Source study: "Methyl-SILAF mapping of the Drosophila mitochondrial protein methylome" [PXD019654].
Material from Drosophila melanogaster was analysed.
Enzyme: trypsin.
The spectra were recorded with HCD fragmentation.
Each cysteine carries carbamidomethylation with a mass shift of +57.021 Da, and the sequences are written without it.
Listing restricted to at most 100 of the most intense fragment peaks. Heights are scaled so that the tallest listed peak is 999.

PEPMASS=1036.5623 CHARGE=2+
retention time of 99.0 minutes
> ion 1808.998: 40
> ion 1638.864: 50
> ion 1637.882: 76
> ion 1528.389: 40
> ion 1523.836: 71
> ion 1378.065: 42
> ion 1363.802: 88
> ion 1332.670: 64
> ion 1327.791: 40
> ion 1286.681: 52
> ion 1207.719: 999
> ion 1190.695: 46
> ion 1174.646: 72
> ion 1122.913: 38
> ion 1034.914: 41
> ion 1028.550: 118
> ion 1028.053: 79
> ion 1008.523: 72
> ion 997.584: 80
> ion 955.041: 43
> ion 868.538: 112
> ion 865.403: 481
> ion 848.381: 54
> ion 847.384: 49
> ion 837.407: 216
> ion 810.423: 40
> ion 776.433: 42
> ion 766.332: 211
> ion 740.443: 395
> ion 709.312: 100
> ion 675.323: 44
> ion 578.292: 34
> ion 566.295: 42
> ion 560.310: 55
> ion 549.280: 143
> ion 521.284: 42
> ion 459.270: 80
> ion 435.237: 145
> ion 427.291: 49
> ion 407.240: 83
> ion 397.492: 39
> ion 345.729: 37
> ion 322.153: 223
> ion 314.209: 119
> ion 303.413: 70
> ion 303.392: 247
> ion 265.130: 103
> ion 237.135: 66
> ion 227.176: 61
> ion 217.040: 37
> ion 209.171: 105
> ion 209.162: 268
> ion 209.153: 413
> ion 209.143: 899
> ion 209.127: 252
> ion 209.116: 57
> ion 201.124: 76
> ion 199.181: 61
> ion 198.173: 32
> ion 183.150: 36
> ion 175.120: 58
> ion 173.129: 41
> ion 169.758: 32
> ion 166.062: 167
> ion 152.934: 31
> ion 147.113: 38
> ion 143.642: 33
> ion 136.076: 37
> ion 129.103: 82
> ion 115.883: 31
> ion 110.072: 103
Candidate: [+27.9949]-HVGLNCGVPIEKPALGINR (90%)
Chemical formula: C90H150N28O26S | Calculated mass: 2071.0997 Da | Mass error: +5.0 ppm | Explained intensity: 53% | Bonds covered: 13 of 18 | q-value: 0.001 | From protein: HL08109p (Acaa, Q9VL70) | Order taken from the database: P9-I10, P13-L15, G16-N18
Annotated peaks: y1 +R (175.12), y4 +GIN (459.27), y7 +PAL (740.44), y8 +K (868.54), y9 +E (997.58), y11 +PI (1207.72), y13 +GV (1363.80), y14 +C (1523.84), y15 +N (1637.88), b1 +[+27.9949]-H (166.06), b2 +V (265.13), b3 +G (322.15), b4 +L (435.24), b5 +N (549.28), b6 +C (709.31), b7 +G (766.33), b8 +V (865.40), b12 (1332.67), y11-NH3 (1190.70), b8-H2O (847.38), b8-NH3 (848.38), a2 (237.14), a4 (407.24), a5 (521.28), a8 (837.41), prec-NH3++ (1028.05), imm. H (110.07), prec-NH3++ iso1 (1028.55)